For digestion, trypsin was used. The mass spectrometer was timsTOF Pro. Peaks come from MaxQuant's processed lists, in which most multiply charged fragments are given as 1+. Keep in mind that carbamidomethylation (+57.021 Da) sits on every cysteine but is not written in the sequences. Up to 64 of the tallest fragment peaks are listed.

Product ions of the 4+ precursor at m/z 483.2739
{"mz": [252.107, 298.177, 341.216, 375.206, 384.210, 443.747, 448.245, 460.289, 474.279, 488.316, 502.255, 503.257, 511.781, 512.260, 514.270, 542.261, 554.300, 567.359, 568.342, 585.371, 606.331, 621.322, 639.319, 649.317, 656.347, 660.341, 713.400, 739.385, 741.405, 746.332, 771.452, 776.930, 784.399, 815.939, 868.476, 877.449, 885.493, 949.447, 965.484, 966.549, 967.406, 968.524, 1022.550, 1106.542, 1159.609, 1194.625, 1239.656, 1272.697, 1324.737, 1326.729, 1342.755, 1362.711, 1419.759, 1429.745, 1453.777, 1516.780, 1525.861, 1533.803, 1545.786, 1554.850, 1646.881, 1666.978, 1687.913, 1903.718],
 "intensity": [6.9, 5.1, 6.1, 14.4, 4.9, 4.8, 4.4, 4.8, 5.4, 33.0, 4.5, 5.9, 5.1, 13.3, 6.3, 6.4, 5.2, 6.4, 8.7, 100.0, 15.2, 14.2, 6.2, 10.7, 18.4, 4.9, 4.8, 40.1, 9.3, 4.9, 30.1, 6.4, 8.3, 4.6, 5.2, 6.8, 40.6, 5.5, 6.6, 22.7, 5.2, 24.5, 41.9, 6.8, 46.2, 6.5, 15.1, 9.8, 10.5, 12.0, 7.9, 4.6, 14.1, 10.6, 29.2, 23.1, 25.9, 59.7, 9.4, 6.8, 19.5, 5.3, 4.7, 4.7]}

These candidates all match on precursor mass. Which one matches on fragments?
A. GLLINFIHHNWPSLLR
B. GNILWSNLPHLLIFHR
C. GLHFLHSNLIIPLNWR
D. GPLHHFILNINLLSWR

Option A, GLLINFIHHNWPSLLR.

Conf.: high, 99%
Fragment ions: y5 at 585.371 | y12 at 1533.803 | y9 at 1159.609 | y8 at 1022.550 | y7 at 885.493 | y4 at 488.316 | y6 at 771.452 | y12-NH3 at 1516.780 | y13 at 1646.881 | y11 at 1419.759 | internal NFIH at 512.260 | y10 at 1272.697 | y5-NH3 at 568.342 | internal HN at 252.107 | y5-H2O at 567.359 | internal LIN at 341.216 | internal PSL at 298.177 | y8 2+ at 511.781